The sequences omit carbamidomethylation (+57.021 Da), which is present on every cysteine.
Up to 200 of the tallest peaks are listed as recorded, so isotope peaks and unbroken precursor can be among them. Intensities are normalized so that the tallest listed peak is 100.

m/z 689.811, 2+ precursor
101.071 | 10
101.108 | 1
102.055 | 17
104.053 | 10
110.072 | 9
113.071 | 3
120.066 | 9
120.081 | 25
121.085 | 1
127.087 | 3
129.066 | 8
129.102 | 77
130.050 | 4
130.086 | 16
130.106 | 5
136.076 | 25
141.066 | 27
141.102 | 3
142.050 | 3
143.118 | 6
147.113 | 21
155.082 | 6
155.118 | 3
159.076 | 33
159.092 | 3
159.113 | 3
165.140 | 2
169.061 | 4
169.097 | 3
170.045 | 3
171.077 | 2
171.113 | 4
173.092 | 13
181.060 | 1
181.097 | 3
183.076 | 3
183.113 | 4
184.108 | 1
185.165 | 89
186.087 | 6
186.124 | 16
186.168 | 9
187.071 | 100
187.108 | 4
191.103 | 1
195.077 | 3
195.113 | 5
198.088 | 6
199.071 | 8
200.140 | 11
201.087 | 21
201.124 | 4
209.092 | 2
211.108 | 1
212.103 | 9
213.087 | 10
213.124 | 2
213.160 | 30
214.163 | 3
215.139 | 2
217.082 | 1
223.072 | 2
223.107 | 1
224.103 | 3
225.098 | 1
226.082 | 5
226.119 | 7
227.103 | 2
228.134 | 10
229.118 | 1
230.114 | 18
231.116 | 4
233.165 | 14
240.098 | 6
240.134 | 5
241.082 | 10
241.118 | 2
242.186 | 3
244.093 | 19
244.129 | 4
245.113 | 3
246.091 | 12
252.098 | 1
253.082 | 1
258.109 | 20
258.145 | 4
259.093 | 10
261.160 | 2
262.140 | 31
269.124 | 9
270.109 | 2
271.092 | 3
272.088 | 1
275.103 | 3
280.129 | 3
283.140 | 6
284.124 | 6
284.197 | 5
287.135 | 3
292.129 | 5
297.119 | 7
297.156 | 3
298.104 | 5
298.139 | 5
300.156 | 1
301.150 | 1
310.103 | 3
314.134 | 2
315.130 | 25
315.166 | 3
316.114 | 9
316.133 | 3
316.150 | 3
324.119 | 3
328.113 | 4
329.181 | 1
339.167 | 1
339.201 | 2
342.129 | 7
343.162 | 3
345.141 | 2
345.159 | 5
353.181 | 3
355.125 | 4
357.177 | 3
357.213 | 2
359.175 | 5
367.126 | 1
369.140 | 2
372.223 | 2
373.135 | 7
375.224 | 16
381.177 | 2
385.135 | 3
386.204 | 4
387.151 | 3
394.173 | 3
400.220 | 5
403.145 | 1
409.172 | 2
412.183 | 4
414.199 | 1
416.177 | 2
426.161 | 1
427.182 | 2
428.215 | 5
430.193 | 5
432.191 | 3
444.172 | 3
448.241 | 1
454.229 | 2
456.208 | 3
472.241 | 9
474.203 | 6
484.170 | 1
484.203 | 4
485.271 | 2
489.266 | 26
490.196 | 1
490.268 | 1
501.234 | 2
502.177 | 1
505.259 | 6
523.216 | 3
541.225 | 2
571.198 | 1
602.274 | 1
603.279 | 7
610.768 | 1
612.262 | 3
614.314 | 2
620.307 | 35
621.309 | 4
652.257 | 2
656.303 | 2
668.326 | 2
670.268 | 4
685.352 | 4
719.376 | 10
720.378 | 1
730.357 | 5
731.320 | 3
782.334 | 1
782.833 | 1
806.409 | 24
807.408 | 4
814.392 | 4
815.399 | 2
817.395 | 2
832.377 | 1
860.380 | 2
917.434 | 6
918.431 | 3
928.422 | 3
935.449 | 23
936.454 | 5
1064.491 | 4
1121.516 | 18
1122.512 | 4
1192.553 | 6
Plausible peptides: {"AN[Deamidated]AGEESVMNLDK": "95%"}
Calculated monoisotopic mass: 1377.6082 Da; Share of listed intensity explained: 56%; From protein: Succinate dehydrogenase [ubiquinone] flavoprotein subunit, mitochondrial (Sdha, Q8K2B3); Residues: 486-498; Taxon: Mus musculus; Residues whose order the peaks leave open: A1-N2
Peak labels: 101.071 is int. AG-CO | 101.108 is immonium K | 102.055 is immonium E | 104.053 is immonium M | 129.066 is int. AG | 129.102 is y(1)-H2O | 130.086 is y(1)-NH3 | 130.106 is y(1)-H2O iso1 | 147.113 is y(1) | 159.076 is a(2) | 159.113 is int. SV-CO | 169.061 is b(2)-H2O | 169.097 is int. SV-H2O | 170.045 is b(2)-NH3 | 187.071 is b(2) | 187.108 is int. SV | 199.071 is int. ES-H2O | 200.140 is int. NL-CO | 201.124 is int. LD-CO | 217.082 is int. ES | 228.134 is int. NL | 229.118 is int. LD | 230.114 is a(3) | 231.116 is int. VM | 240.098 is b(3)-H2O | 241.082 is b(3)-NH3 | 244.093 is int. N[Deamidated]AG | 244.129 is y(2)-H2O | 245.113 is y(2)-NH3 | 246.091 is int. MN | 258.109 is b(3) | 259.093 is int. EE | 262.140 is y(2) | 287.135 is a(4) | 297.119 is b(4)-H2O | 298.104 is b(4)-NH3 | 298.139 is int. ESV-H2O | 315.130 is b(4) | 316.114 is int. GEE | 316.133 is b(4) iso1 | 316.150 is int. ESV | 343.162 is int. NLD | 345.159 is int. VMN | 357.213 is y(3)-H2O | 359.175 is int. MNL | 373.135 is int. N[Deamidated]AGE | 375.224 is y(3) | 387.151 is int. AGEE | 403.145 is int. GEES | 416.177 is a(5) | 426.161 is b(5)-H2O | 432.191 is int. SVMN | 444.172 is b(5) | 472.241 is y(4)-NH3 | 474.203 is int. MNLD | 489.266 is y(4) | 490.268 is y(4) iso1 | 603.279 is y(5)-NH3 | 620.307 is y(5) | 621.309 is y(5) iso1 | 719.376 is y(6) | 720.378 is y(6) iso1 | 806.409 is y(7) | 807.408 is y(7) iso1 | 917.434 is y(8)-H2O | 918.431 is y(8)-H2O iso1 | 935.449 is y(8) | 936.454 is y(8) iso1 | 1064.491 is y(9) | 1121.516 is y(10) | 1122.512 is y(10) iso1 | 1192.553 is y(11)

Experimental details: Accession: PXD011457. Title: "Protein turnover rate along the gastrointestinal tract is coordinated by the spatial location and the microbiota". The biological source of the sample is Mus musculus. Conditions of this sample: fraction: SAX fraction pH 3. The protease here was trypsin. Fragmentation = HCD.